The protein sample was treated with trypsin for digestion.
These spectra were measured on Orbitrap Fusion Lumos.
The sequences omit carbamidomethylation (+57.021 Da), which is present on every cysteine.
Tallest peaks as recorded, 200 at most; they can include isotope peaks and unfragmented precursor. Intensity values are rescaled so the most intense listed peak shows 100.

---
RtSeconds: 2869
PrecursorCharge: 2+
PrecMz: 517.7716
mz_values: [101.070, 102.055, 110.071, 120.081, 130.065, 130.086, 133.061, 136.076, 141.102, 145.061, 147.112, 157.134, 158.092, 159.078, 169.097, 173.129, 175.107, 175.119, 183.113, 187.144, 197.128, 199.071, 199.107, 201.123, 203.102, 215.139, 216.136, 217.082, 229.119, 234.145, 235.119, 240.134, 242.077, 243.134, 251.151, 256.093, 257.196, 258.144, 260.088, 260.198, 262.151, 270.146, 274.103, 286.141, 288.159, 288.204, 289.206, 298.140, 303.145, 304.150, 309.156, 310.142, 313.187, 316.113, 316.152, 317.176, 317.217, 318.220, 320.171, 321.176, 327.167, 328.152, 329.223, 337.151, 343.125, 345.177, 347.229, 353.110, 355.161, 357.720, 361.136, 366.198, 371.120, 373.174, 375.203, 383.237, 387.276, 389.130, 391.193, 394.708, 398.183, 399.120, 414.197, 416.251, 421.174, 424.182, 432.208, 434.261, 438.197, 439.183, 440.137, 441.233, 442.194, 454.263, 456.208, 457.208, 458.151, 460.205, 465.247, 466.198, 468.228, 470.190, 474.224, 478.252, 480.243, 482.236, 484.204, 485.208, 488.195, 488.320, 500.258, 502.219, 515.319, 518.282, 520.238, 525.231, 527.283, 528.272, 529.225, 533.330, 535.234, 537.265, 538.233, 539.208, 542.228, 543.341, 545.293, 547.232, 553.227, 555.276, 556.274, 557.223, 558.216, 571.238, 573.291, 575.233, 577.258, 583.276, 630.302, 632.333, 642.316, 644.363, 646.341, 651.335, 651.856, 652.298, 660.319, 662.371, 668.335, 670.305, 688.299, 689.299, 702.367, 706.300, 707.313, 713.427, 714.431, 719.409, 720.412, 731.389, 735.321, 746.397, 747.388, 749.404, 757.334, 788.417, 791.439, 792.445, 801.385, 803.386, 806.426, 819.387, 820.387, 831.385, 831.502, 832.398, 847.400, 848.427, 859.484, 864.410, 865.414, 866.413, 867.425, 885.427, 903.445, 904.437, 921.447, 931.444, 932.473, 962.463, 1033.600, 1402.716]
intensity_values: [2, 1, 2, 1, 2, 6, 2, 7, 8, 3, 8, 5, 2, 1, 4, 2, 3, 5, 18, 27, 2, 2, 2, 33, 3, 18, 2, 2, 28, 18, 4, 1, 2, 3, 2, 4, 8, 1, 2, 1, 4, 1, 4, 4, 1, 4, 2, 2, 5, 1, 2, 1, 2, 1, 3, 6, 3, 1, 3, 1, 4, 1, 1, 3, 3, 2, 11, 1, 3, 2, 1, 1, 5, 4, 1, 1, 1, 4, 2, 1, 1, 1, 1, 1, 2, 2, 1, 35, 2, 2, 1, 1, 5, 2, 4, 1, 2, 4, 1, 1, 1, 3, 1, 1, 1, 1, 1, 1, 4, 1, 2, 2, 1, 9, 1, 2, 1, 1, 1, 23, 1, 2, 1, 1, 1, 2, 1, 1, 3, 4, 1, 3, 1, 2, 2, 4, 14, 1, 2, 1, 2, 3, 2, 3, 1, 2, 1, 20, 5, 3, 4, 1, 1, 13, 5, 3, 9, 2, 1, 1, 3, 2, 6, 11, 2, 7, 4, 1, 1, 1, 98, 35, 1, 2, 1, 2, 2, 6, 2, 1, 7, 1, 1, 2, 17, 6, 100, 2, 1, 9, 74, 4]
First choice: LDGSEVSLSK (prob. 0.99)
Elemental formula: C43H75N11O18; Calculated monoisotopic mass: 1033.5292 Da; Error: -0.5 ppm; Matched intensity: 47%; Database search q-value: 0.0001; From protein: Complement component 1 Q subcomponent-binding protein, mitochondrial (g.12565, A0A1B6GSV1); Protein positions: 108-117; Measured neutral mass: 1033.529 Da
Ions assigned: {"147.112": "y1 +K", "234.145": "y2 +S", "347.229": "y3 +L", "434.261": "y4 +S", "533.330": "y5 +V", "662.371": "y6 +E", "749.404": "y7 +S", "375.203": "y7++", "806.426": "y8 +G", "921.447": "y9 +D", "229.119": "b2 +LD", "286.141": "b3 +G", "373.174": "b4 +S", "502.219": "b5 +E", "130.086": "y1-NH3", "216.136": "y2-H2O", "416.251": "y4-H2O", "515.319": "y5-H2O", "644.363": "y6-H2O", "731.389": "y7-H2O", "366.198": "y7-H2O++", "788.417": "y8-H2O", "394.708": "y8-H2O++", "903.445": "y9-H2O", "355.161": "b4-H2O", "484.204": "b5-H2O", "583.276": "b6-H2O", "670.305": "b7-H2O", "201.123": "a2", "258.144": "a3", "345.177": "a4", "145.061": "int(GS)", "199.071": "int(SE-H2O)", "217.082": "int(SE)", "242.077": "int(DGS-H2O)", "256.093": "int(GSE-H2O)", "260.088": "int(DGS)", "274.103": "int(GSE)", "298.140": "int(SEV-H2O)", "316.152": "int(SEV)", "389.130": "int(DGSE)", "102.055": "imm. E", "485.208": "b5-H2O isotope"}